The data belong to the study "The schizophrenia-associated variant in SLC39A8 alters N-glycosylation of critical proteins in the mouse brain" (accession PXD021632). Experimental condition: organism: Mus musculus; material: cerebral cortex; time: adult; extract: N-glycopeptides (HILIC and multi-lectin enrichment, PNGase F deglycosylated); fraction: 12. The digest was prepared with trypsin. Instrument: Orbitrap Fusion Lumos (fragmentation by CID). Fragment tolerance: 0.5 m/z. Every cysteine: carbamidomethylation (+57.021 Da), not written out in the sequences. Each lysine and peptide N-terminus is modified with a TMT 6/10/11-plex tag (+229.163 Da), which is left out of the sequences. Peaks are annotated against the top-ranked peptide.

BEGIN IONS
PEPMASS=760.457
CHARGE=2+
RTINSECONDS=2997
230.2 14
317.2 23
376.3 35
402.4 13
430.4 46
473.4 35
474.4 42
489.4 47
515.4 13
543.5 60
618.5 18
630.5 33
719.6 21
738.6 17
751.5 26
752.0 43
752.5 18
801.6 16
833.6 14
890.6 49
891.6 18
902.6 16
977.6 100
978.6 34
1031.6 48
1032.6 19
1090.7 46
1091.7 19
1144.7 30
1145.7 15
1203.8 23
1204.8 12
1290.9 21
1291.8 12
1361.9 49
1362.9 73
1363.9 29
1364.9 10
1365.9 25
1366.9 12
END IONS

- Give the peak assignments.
  977.6 is y7, 543.5 is b3, 890.6 is y6, 1031.6 is b8, 489.4 is y2, 430.4 is b2, 1090.7 is y8, 376.3 is y1, 978.6 is y7 isotope, 630.5 is b4, 1144.7 is b9, 751.5 is parent-H2O++, 1203.8 is y9, 317.2 is b1, 719.6 is y4, 1032.6 is b8 isotope, 1091.7 is y8 isotope, 618.5 is y3, 891.6 is y6 isotope, 801.6 is b6, 902.6 is b7, 1145.7 is b9 isotope, 833.6 is y5, 402.4 is a2, 515.4 is a3, 1204.8 is y9 isotope

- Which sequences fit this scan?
  SLLSGNTELK
Posterior probability: 99%